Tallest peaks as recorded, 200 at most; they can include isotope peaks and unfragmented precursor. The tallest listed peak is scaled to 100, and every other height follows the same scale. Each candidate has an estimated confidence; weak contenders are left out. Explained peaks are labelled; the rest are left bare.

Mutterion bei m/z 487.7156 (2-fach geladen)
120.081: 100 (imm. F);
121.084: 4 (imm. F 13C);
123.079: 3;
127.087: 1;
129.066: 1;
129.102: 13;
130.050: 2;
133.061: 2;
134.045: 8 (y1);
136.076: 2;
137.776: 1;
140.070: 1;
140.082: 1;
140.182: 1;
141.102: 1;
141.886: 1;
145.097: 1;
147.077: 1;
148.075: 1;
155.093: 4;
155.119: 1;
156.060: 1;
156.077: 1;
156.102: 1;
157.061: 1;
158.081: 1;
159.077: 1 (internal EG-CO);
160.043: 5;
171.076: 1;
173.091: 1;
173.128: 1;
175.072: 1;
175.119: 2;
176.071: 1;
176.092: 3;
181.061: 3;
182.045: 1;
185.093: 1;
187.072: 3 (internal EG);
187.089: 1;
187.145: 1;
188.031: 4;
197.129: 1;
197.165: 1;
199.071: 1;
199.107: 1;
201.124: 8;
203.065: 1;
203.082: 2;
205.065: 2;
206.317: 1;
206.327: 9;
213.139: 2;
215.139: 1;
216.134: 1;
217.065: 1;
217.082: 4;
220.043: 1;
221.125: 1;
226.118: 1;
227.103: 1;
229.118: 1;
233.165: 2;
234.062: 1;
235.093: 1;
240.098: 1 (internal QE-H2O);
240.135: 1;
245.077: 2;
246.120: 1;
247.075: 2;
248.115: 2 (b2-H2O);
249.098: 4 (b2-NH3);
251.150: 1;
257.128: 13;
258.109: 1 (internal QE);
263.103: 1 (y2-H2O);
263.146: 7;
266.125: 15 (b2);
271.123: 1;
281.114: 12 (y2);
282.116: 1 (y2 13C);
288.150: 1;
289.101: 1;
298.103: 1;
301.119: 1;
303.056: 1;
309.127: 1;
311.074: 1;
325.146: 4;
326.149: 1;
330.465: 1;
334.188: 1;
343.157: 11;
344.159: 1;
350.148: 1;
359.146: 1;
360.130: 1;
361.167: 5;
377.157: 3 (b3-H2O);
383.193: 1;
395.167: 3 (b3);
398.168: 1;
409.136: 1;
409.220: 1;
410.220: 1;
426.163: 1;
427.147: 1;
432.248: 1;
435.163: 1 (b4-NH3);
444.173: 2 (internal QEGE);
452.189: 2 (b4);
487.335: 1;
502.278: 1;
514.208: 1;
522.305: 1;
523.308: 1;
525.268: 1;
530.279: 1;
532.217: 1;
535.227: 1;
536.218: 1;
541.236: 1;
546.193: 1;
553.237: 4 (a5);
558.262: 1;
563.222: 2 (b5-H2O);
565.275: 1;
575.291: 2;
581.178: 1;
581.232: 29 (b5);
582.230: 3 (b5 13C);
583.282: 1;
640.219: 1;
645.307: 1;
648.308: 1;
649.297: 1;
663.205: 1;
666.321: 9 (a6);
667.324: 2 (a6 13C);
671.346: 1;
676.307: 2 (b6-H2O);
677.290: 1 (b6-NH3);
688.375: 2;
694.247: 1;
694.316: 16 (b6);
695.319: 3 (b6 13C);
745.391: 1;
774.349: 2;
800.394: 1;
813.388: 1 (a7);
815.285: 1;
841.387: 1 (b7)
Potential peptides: {"HQEGEIFD": "near certain"}
Precursor mass error: +2.6 ppm | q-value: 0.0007 | Residues the ladder does not order: H1-Q2

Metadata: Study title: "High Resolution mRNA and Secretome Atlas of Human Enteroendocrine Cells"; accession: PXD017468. This sample is of Homo sapiens origin. The peptides come from proteins digested with trypsin. Instrument = Q Exactive HF; fragmentation = HCD.